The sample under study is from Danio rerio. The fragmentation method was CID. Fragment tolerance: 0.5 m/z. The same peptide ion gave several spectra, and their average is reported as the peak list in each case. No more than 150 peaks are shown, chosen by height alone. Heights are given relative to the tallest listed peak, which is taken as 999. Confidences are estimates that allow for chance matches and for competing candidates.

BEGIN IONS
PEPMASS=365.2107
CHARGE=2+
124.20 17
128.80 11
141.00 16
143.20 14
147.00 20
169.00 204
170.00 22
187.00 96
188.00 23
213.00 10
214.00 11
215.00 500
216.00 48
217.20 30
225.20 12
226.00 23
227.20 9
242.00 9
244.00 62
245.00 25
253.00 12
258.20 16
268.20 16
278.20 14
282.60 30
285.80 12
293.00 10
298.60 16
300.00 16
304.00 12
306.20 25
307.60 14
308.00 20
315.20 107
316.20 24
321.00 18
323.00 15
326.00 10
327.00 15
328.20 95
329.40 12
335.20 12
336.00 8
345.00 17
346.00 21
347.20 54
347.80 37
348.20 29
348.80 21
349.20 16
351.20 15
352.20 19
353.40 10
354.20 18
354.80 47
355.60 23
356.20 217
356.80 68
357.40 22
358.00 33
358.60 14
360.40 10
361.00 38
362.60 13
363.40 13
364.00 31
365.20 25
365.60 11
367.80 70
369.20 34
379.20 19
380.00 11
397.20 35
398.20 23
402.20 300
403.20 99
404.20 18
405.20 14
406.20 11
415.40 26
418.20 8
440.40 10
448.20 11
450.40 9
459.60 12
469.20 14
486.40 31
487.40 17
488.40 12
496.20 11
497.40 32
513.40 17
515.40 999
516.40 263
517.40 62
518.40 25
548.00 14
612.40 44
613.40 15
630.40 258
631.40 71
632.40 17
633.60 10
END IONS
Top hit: VDLSAPK
Confidence: 99%
Close rivals: none
Chemical formula: C32H56N8O11; Calculated mass: 728.4069 Da; Intensity explained: 62%; Bond coverage: 5 of 6
Assigned peaks: y3+ (315.20) | y4+ (402.20) | y5+ (515.40) | y6+ (630.40) | b2+ (215.00) | b3+ (328.20) | b5+ (486.40) | y5-H2O+ (497.40) | y6-H2O+ (612.40) | b4-H2O+ (397.20) | a2+ (187.00) | precursor-H2O++ (356.20) | y4+ isotope (403.20) | y5+ isotope (516.40) | y6-H2O+ isotope (613.40) | y6+ isotope (631.40)